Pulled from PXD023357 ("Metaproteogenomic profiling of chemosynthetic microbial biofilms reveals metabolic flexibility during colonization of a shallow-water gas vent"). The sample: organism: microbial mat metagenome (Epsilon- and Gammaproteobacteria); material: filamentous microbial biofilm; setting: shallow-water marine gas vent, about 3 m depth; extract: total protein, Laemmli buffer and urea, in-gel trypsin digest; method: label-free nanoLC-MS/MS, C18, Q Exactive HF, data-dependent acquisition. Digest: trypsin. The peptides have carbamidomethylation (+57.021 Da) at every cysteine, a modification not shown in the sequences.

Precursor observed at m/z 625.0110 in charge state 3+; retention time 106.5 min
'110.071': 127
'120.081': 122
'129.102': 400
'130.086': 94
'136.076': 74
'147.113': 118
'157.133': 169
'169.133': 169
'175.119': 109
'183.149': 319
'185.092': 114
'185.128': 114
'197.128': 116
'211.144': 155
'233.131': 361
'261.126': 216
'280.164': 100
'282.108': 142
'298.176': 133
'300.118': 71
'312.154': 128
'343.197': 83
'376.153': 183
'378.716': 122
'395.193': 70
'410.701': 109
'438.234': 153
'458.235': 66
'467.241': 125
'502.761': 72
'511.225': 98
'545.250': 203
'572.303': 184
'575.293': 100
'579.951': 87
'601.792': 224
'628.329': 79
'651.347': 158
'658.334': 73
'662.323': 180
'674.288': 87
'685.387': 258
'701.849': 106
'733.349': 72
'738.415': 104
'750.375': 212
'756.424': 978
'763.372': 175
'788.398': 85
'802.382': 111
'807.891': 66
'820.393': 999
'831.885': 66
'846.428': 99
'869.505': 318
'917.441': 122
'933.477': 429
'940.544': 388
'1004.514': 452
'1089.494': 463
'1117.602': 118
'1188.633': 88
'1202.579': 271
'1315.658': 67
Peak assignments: {"110.07": "imm H", "129.10": "y(1)-H2O", "130.09": "y(1)-NH3", "136.08": "imm Y", "147.11": "y(1)", "157.13": "int AL-CO", "185.13": "int AL", "343.20": "b(7)++", "378.72": "b(8)++", "410.70": "y(8)++", "438.23": "y(4)", "458.24": "y(9)-H2O++", "467.24": "y(9)++", "502.76": "y(10)++", "572.30": "b(6)", "575.29": "y(5)", "662.32": "y(6)", "685.39": "b(7)", "738.42": "b(8)-H2O", "756.42": "b(8)", "763.37": "y(7)", "802.38": "y(8)-H2O", "820.39": "y(8)", "869.51": "b(9)", "933.48": "y(9)", "940.54": "b(10)", "1004.51": "y(10)", "1117.60": "y(11)", "1188.63": "y(12)"}
Peptide call: KTGVDALAIAIGTSHGAYK 0.99
Elemental formula: C83H137N23O26
Error: +0.4 ppm
Bonds covered: 11 of 18
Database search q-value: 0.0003
Neutral mass: 1872.011 Da